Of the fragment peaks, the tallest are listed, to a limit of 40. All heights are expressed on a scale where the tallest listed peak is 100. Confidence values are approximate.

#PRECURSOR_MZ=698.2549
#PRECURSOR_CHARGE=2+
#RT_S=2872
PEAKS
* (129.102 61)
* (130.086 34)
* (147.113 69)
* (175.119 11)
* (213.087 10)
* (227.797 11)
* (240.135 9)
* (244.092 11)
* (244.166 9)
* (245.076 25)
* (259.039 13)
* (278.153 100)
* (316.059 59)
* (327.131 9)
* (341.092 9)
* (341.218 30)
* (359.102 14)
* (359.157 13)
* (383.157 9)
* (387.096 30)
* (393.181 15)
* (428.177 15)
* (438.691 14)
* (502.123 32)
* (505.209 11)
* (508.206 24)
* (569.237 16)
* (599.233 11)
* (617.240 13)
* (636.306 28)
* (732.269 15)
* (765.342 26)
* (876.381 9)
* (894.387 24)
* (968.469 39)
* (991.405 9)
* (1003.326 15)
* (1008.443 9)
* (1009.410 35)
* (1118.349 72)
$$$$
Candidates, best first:
* C(pyrocam)DGADEEKDDMK - moderate
Fragment matches: 147.113 y1; 278.153 y2; 393.181 y3; 508.206 y4; 636.306 y5; 765.342 y6; 894.387 y7; 1009.410 y8; 505.209 y8²⁺; 569.237 y10²⁺; 259.039 b2; 316.059 b3; 387.096 b4; 502.123 b5; 1003.326 b9; 1118.349 b10; 129.102 y1-H2O; 130.086 y1-NH3; 876.381 y7-H2O; 438.691 y7-H2O²⁺; 991.405 y8-H2O; 359.102 a4; 244.092 internal-DGA; 245.076 internal-DE; 359.157 internal-KDD

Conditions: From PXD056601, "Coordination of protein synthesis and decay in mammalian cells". In terms of species, the sample is from Mus musculus. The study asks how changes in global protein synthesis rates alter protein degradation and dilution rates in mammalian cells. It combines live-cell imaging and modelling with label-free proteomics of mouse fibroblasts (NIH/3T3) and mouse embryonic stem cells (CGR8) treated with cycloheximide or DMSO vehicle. Enzymatic digestion was performed using trypsin. Fragment spectra were generated by HCD and measured on Orbitrap Exploris 480.